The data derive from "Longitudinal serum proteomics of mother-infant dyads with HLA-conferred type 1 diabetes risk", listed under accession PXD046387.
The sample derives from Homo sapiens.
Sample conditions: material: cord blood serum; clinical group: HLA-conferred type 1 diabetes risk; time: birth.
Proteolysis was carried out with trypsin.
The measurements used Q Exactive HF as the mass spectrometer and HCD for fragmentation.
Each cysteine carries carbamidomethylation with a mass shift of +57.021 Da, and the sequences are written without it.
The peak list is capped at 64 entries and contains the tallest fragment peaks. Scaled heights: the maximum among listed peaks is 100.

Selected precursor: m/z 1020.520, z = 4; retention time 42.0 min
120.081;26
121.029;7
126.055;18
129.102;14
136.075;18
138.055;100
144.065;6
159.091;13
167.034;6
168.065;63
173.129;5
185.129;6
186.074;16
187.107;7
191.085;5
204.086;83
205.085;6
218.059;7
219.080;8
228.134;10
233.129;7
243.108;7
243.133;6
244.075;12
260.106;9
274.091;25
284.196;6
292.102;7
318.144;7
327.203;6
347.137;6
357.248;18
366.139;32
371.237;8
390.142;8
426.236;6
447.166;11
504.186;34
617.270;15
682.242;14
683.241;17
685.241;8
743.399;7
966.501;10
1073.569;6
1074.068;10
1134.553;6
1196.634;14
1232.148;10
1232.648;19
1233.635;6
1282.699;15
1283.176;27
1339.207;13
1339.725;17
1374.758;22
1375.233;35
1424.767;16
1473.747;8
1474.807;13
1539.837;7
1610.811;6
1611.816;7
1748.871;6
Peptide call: (carb)-SMQGGLVGNDETVALTAFVTIALHHGLAVFQDEGAEPLK [0.40]
Peak labels: imm. F 120.081, y1-H2O 129.102, GGL internal 228.134, QGG internal 243.108, b2-H2O 244.075, VAL internal 284.196, GGLV internal 327.203, y3 357.248, b3 390.142, b4 447.166, b5 504.186, b6 617.270, y7 743.399, y18++ 966.501, y20++ 1073.569, y20++ iso1 1074.068, y22++ 1196.634, y23++ 1232.148, y23++ iso1 1232.648, y24++ 1282.699, y25++ 1339.207, y26++ 1374.758, y14 1473.747, y28++ 1474.807, y15 1610.811, y15 iso1 1611.816